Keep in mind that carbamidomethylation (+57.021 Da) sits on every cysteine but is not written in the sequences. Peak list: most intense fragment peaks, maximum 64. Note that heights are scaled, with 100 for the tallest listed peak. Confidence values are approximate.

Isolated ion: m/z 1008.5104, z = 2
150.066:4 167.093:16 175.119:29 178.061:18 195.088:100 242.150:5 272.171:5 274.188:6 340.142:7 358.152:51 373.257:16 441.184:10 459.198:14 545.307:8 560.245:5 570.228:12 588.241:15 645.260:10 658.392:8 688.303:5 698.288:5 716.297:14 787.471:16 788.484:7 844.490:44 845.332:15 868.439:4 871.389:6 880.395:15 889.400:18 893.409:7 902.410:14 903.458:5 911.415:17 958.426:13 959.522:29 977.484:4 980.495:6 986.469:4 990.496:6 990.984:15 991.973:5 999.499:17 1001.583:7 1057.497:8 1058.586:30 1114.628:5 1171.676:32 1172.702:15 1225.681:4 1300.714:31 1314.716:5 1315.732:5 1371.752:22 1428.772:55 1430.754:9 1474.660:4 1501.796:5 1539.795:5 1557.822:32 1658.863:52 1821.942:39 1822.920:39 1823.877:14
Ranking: none found
Precursor neutral mass: 2015.006 Da

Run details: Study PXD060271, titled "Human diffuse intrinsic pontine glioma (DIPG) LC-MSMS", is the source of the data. Source species: Homo sapiens. Experimental condition: material: cells; extract: anti-Flag immunoprecipitation. Protease: trypsin. Note that the data were acquired on Q Exactive HF with HCD fragmentation.